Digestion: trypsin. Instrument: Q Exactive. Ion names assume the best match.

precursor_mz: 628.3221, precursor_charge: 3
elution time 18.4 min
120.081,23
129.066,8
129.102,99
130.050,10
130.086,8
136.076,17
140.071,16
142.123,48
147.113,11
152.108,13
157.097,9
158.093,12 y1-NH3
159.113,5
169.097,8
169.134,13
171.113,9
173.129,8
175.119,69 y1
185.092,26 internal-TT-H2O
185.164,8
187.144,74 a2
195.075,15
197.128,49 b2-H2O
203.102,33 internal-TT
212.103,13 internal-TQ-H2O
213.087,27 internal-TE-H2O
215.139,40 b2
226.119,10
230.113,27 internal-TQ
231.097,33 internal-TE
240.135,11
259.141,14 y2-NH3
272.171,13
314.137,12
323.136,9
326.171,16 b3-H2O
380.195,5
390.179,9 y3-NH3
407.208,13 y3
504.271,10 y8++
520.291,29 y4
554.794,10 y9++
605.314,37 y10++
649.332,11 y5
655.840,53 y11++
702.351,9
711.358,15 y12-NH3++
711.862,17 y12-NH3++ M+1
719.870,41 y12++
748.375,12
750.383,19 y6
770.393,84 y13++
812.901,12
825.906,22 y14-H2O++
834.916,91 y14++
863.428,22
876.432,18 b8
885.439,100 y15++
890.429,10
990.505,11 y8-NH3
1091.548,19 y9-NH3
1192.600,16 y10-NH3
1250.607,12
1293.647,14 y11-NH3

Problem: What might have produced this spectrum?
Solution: ITETQTTTTRTEIMTR (99%)

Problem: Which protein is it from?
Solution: Nephrocystin 3-like N-terminal domain-containing protein (CC77DRAFT_972484, A0A177D8A3, Alternaria alternata), residues 1043 to 1058 (not unique: other genes encoding it, 1).

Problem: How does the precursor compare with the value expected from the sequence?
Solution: Taking 628.3228 as the calculated m/z, the error equals -1.1 ppm.